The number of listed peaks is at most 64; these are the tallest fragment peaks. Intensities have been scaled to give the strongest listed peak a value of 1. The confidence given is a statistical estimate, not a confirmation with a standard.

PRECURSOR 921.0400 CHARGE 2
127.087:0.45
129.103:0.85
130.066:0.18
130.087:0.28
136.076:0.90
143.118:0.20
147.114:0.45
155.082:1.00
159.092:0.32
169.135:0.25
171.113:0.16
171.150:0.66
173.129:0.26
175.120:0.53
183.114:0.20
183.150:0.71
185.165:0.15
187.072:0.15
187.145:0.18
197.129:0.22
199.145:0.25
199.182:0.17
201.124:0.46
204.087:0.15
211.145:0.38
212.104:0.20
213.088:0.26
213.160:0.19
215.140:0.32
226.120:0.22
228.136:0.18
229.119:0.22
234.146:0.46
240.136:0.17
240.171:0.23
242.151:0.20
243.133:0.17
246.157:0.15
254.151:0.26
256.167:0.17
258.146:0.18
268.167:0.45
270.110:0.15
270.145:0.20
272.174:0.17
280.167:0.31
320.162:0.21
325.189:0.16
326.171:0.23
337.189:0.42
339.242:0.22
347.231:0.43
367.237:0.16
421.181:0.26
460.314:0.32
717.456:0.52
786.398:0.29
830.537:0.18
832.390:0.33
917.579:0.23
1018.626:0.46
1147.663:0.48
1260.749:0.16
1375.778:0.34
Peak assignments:
147.114 y1
234.146 y2
347.231 y3
460.314 y4
717.456 y7
830.537 y8
917.579 y9
1018.626 y10
1147.663 y11
1260.749 y12
1375.778 y13
199.145 b2
256.167 b3
129.103 y1-18
130.087 y1-17
171.150 a2
240.136 int SIG-18
254.151 int VGP
258.146 int SIG
268.167 int GPL
326.171 int PLS[Formyl]
367.237 int VGPL
Call: VVGPLS[Formyl]IETSIGSLLLSK
Conf.: 90%
Modified residues: formylation on S6
Theoretical neutral mass: 1840.0557 Da
Error: +5.3 ppm
Backbone bonds with an ion: 13 of 17
Order not fixed by the main ion series: P4-L5, G12-L14

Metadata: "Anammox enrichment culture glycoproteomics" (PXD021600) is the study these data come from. The study covers Candidatus Kuenenia stuttgartensis and Candidatus Brocadia sapporoensis. Conditions of this sample: material: enrichment culture biomass. The peptides come from proteins digested with trypsin. Tandem mass spectra were obtained on Q Exactive by means of HCD fragmentation.